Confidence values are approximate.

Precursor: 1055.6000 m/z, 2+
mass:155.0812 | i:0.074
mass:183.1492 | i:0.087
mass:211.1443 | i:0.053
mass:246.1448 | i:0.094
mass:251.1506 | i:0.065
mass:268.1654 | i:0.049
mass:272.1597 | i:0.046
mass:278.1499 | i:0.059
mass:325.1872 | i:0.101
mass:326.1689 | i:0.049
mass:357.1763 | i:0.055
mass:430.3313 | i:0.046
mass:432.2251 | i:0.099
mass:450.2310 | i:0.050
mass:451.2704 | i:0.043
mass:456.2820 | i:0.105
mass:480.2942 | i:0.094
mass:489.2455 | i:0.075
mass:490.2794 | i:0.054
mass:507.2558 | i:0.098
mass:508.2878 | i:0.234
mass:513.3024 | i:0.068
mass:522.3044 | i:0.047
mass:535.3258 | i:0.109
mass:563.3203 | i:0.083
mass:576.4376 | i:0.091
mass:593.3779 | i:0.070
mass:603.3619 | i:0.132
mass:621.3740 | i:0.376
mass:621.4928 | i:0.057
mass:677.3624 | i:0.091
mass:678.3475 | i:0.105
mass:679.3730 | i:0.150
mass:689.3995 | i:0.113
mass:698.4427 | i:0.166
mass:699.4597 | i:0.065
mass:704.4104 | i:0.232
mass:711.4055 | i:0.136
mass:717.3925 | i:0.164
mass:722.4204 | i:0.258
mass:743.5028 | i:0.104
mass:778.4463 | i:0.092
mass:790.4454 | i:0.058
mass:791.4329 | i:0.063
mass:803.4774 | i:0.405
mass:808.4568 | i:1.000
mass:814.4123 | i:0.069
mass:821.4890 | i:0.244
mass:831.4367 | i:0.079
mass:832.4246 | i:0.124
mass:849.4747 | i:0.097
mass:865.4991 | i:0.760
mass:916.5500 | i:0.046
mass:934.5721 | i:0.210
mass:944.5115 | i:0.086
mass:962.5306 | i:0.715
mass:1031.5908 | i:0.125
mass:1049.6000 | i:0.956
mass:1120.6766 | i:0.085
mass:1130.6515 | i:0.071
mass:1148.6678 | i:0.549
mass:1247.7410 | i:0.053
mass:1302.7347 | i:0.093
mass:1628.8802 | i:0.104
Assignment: TVAVHLTVLDVPGPPTGPINI - 0.99
PTMs: none
Elemental formula: C97H160N24O28
Precursor error: +1.0 ppm
Matched intensity: 69%
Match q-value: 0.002
Protein match: Titin (Ttn, A2ASS6)
Protein positions: 19382-19402
Taxon: Mus musculus
Peptide ends: one end was not made by the enzyme
Residues whose order the peaks leave open: T1-A3, V4-H5, P12-G13, P15-T16, P18-I19, N20-I21
Peak annotations: 808.4568 [y8], 1049.6000 [b10], 962.5306 [y10], 1148.6678 [b11], 803.4774 [b8-H2O], 621.3740 [b6], 722.4204 [b7], 821.4890 [b8], 508.2878 [b5], 704.4104 [b7-H2O], 934.5721 [b9], 711.4055 [y7], 603.3619 [b6-H2O], 1031.5908 [b10-H2O], 456.2820 [y4], 325.1872 [int(PIN)], 507.2558 [int(PGPPTG)], 480.2942 [a5], 246.1448 [y2], 1302.7347 [b13], 183.1492 [int(PI-CO)], 944.5115 [y10-H2O], 1120.6766 [a11], 563.3203 [int(PPTGPI)], 155.0812 [int(PG)], 1130.6515 [b11-H2O], 593.3779 [a6], 513.3024 [y5], 251.1506 [int(HL)], 791.4329 [y8-NH3], 790.4454 [y8-H2O], 490.2794 [b5-H2O], 211.1443 [int(PI)], 268.1654 [int(GPI)], 272.1597 [b3]

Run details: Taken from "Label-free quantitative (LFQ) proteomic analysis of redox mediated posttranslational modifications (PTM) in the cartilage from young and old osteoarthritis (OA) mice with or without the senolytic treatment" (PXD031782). Sample origin: Mus musculus. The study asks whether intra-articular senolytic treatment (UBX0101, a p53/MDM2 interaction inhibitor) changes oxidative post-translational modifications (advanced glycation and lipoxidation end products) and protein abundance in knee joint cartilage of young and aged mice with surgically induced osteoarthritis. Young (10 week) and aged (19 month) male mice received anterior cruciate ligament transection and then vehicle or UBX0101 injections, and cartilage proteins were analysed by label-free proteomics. Conditions of this sample: strain: C57BL/6; material: knee joint cartilage; health: osteoarthritis (anterior cruciate ligament transection). Proteins were subjected to digestion with trypsin. MS/MS acquired on Q Exactive HF.